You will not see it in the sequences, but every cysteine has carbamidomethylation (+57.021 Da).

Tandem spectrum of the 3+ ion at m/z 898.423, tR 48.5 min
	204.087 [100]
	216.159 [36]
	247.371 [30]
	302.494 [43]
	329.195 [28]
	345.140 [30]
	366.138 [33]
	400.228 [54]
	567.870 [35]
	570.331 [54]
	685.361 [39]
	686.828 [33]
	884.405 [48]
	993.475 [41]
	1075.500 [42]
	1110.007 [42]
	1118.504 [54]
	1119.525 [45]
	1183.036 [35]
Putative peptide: LSEGASYLDHTFPAEKM(+15.99)DDAVAPGR (confidence 90%)
Share of listed intensity explained: 55%; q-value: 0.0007; Species: Homo sapiens; Observed mass: 2692.247 Da
Interpreted peaks: 329.20 [y3+], 345.14 [int(SEGA)], 400.23 [y4+], 570.33 [y6+], 685.36 [y7+], 686.83 [y13++], 993.48 [y18++], 1075.50 [y10+], 1110.01 [y20-NH3++], 1118.50 [y20++], 1183.04 [b22++]

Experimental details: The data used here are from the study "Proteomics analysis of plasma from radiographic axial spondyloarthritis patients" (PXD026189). Organism(s): Homo sapiens. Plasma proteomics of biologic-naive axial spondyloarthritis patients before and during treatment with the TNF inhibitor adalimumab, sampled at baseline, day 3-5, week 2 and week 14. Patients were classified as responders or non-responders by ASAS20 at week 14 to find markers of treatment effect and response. Experimental condition: material: depleted plasma; treatment: adalimumab; clinical group: axial spondyloarthritis, non-responder. Protease: trypsin. Mass spectrometer used: Q Exactive HF.